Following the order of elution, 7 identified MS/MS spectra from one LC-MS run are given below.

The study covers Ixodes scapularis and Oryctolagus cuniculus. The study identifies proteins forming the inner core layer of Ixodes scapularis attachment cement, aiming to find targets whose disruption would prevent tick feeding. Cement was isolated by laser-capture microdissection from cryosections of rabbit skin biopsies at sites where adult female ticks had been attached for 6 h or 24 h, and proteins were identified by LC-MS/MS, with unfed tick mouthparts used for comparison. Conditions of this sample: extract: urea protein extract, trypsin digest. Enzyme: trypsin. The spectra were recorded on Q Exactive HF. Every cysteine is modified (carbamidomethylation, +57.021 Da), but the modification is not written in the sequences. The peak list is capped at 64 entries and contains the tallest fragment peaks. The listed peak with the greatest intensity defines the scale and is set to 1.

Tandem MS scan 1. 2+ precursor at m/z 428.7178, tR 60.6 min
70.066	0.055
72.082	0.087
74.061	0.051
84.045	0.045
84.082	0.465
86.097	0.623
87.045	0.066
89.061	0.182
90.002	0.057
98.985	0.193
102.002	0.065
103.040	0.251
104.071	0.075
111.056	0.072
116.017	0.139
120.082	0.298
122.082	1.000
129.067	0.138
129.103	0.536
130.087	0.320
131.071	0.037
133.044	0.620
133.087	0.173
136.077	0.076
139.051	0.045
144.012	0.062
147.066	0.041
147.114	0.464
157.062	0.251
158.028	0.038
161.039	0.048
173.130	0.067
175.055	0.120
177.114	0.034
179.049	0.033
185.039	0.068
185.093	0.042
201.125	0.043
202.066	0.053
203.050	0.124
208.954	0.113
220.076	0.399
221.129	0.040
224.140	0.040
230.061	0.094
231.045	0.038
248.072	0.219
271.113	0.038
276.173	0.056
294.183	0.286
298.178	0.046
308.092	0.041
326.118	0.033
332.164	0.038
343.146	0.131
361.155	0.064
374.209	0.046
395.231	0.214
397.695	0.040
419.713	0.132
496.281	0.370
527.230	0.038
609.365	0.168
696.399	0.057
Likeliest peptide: CSLTTFK (confidence 0.99)
Explained intensity: 57%
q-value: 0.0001
Residues the ladder does not order: none
Ions assigned:
74.06  immonium T
84.08  immonium K-NH3
86.10  immonium L/I
120.08  immonium F
129.10  y1-H2O
130.09  y1-NH3
133.04  a1
147.11  y1
173.13  internal SL-CO
201.13  internal SL
220.08  a2
230.06  b2-H2O
248.07  b2
276.17  y2-H2O
294.18  y2
343.15  b3-H2O
361.16  b3
395.23  y3
419.71  precursor-H2O^2+
496.28  y4
609.37  y5
696.40  y6

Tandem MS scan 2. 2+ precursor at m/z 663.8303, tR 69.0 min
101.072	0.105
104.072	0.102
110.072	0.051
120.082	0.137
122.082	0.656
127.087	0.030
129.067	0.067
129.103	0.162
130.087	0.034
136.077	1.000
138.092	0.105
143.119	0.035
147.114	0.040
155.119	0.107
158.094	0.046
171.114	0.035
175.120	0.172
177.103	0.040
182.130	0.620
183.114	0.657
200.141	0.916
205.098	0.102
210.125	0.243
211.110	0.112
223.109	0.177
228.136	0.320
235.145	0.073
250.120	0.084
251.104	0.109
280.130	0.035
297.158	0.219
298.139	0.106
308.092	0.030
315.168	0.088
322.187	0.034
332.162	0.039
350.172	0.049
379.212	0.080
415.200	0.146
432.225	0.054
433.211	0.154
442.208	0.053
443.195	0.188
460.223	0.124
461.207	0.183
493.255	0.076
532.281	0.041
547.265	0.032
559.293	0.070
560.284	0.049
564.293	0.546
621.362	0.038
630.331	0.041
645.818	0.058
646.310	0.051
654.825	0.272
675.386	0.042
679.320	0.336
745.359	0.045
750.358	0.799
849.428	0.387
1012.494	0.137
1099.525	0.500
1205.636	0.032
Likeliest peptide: QVSYVADANGFR (confidence 0.99)
Explained intensity: 67%
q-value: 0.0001
Residues the ladder does not order: Q1-V2
Ions assigned:
101.07  a1
120.08  immonium F
136.08  immonium Y
143.12  internal VA-CO
158.09  y1-NH3
171.11  internal VA
175.12  y1
177.10  internal GF-CO
200.14  a2
205.10  internal GF
210.13  b2-H2O
211.11  b2-NH3
223.11  internal SY-CO
228.14  b2
251.10  internal SY
297.16  b3-H2O
298.14  b3-NH3
315.17  b3
322.19  y2
332.16  internal VSY-H2O
350.17  internal VSY
379.21  y3
460.22  b4-H2O
461.21  b4-NH3
493.26  y4
547.27  y5-NH3
559.29  b5-H2O
564.29  y5
630.33  b6-H2O
654.83  precursor-H2O^2+
679.32  y6
745.36  b7-H2O
750.36  y7
849.43  y8
1012.49  y9
1099.53  y10

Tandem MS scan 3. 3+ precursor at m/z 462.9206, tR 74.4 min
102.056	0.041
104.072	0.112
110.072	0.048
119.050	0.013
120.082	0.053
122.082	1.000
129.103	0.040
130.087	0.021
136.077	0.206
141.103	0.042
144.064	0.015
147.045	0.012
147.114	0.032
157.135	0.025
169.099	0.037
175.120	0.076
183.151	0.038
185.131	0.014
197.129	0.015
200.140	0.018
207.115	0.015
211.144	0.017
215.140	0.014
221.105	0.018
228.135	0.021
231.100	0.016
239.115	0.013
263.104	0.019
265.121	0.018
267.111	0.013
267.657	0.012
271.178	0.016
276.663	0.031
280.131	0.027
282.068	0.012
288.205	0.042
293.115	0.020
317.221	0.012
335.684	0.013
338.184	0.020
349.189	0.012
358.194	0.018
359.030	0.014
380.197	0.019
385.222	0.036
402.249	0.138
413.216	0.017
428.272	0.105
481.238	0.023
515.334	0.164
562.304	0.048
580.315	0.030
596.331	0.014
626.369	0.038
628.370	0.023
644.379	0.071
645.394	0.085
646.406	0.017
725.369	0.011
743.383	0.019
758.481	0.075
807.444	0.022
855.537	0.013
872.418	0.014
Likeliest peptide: LEHTVYELNIR (confidence 0.99)
Explained intensity: 33%
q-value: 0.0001
Residues the ladder does not order: L1-H3, T4-V5
Ions assigned:
102.06  immonium E
110.07  immonium H
136.08  immonium Y
175.12  y1
215.14  a2
271.18  y2-NH3
288.21  y2
338.18  internal HTV
380.20  b3
385.22  y3-NH3
402.25  y3
515.33  y4
562.30  b5-H2O
580.32  b5
626.37  y5-H2O
644.38  y5
725.37  b6-H2O
743.38  b6
807.44  y6
872.42  b7

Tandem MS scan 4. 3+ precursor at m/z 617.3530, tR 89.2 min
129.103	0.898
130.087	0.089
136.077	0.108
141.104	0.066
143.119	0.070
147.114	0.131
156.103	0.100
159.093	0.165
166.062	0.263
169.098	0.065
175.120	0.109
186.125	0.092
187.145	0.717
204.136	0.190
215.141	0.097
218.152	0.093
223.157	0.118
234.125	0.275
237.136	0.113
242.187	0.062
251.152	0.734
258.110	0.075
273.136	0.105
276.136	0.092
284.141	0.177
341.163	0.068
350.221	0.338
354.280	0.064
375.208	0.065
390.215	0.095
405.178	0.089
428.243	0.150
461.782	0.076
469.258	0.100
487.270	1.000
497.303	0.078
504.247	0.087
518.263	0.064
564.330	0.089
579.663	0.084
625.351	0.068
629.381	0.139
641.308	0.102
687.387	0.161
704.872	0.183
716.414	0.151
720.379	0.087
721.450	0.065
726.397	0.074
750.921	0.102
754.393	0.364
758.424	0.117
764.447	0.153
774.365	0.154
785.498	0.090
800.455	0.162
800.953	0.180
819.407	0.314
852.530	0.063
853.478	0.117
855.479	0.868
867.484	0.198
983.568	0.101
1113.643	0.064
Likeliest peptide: IHVFQELKPASIPWGK (confidence 0.99)
Explained intensity: 65%
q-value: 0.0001
Residues the ladder does not order: I1-H2, F4-Q5, S11-I12
Ions assigned:
129.10  y1-H2O
130.09  y1-NH3
141.10  internal PA-CO
147.11  y1
159.09  immonium W
169.10  internal PA
186.13  y2-H2O
204.14  y2
223.16  a2
237.14  internal HV
242.19  internal LK
251.15  b2
258.11  internal QE
276.14  internal FQ
284.14  internal PW
341.16  internal PWG
350.22  b3
375.21  internal VFQ
390.22  y3
405.18  internal FQE
428.24  y8^2+
469.26  y4-H2O
487.27  y4
504.25  internal VFQE
518.26  internal FQEL
625.35  b5
687.39  y6
726.40  a6
750.92  y13^2+
754.39  b6
758.42  y7
800.46  y14^2+
800.95  y14^2+ isotope
855.48  y8
867.48  b7
983.57  y9

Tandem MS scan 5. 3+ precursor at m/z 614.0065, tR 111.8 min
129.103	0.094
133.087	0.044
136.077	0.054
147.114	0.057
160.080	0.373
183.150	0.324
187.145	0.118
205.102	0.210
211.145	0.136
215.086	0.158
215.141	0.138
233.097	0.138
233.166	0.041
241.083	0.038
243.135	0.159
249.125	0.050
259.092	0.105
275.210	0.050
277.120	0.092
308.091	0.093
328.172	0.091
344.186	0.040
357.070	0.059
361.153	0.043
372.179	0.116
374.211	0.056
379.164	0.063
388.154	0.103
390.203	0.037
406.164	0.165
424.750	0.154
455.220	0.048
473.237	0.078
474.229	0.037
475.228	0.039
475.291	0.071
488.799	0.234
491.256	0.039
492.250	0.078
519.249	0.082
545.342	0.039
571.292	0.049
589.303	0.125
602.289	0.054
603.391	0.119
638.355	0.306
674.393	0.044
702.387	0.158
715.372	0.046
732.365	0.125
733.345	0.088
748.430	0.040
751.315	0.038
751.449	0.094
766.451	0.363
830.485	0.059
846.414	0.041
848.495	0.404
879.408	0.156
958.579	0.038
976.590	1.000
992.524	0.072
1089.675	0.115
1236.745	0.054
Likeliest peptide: MTLEEFLPIYSQIKK (confidence 0.99)
Explained intensity: 52%
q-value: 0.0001
Residues the ladder does not order: M1-T2, L3-E4, P8-I9, S11-I13
Ions assigned:
129.10  y1-H2O
136.08  immonium Y
147.11  y1
205.10  a2
215.09  b2-H2O
233.10  b2
275.21  y2
328.17  b3-H2O
344.19  internal TLE
361.15  internal YSQ-H2O
372.18  internal LEE
374.21  internal PIY
379.16  internal YSQ
388.15  internal EEF-H2O
390.20  internal EFL
406.16  internal EEF
475.23  b4
488.80  y8^2+
492.25  internal IYSQ
519.25  internal LEEF
545.34  y9^2+
589.30  internal PIYSQ
603.39  y5
674.39  y11-H2O^2+
702.39  internal PIYSQI
766.45  y6
846.41  b7-H2O
958.58  y8-H2O
976.59  y8
1089.68  y9
1236.75  y10

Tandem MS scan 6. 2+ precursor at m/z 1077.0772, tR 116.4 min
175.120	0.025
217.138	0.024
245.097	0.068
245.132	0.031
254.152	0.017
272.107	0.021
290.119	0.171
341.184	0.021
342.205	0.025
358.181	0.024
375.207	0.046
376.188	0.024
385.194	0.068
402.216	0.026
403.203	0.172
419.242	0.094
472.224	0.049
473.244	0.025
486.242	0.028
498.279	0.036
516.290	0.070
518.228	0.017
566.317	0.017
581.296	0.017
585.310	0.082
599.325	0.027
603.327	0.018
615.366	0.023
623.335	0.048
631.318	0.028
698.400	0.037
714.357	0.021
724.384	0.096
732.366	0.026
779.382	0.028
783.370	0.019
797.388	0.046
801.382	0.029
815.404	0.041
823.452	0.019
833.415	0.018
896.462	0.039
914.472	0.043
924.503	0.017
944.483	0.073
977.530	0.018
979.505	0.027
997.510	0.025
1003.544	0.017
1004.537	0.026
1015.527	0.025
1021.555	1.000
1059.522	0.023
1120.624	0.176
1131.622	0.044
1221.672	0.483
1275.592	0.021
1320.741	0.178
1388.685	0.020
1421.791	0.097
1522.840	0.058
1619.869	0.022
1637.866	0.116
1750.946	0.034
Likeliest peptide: SAMLIDTTVTVPTVTGFPFR (confidence 0.99)
Explained intensity: 80%
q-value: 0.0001
Residues the ladder does not order: S1-M3, P18-F19
Ions assigned:
175.12  y1
217.14  internal ML-CO
245.13  internal ML
272.11  b3-H2O
290.12  b3
342.21  internal LID
375.21  a4
385.19  b4-H2O
402.22  y3-NH3
403.20  b4
419.24  y3
473.24  internal MLID
498.28  b5-H2O
516.29  b5
566.32  y4
623.34  y5
631.32  b6
714.36  b7-H2O
724.38  y6
732.37  b7
815.40  b8-H2O
823.45  y7
833.42  b8
914.47  b9-H2O
924.50  y8
1003.54  y9-H2O
1004.54  y9-NH3
1015.53  b10-H2O
1021.56  y9
1120.62  y10
1221.67  y11
1320.74  y12
1421.79  y13
1522.84  y14
1619.87  y15-H2O
1637.87  y15
1750.95  y16

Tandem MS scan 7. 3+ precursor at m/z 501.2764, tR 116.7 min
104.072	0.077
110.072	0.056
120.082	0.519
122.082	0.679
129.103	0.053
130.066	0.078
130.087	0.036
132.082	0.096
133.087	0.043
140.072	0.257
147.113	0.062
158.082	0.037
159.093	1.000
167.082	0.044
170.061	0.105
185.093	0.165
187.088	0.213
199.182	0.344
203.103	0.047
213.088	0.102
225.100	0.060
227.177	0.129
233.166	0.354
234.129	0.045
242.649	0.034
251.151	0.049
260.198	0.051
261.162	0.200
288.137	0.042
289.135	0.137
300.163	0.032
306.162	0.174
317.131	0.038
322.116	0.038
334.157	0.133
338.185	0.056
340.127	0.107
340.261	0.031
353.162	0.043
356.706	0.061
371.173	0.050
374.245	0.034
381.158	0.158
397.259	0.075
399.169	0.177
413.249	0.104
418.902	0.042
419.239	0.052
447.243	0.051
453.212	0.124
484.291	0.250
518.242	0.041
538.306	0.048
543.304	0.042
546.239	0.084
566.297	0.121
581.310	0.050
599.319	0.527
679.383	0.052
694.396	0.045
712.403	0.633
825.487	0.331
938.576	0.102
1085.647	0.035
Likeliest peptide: ETWFLLLDSHLK (confidence 0.99)
Explained intensity: 71%
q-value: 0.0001
Residues the ladder does not order: E1-W3
Ions assigned:
110.07  immonium H
120.08  immonium F
129.10  y1-H2O
130.09  y1-NH3
147.11  y1
159.09  immonium W
199.18  internal LL-CO
203.10  a2
213.09  b2-H2O
225.10  internal SH
227.18  internal LL
233.17  internal FL-CO
242.65  y4^2+
251.15  internal HL
260.20  y2
261.16  internal FL
288.14  internal TW
300.16  y5^2+
306.16  internal WF-CO
322.12  internal DSH-H2O
334.16  internal WF
338.19  internal SHL
340.13  internal DSH
340.26  internal LLL
356.71  y6^2+
374.25  internal FLL
397.26  y3
399.17  b3-H2O
413.25  y7^2+
447.24  internal WFL
453.21  internal LDSH
484.29  y4
546.24  b4-H2O
581.31  y5-H2O
599.32  y5
694.40  y6-H2O
712.40  y6
825.49  y7
938.58  y8
1085.65  y9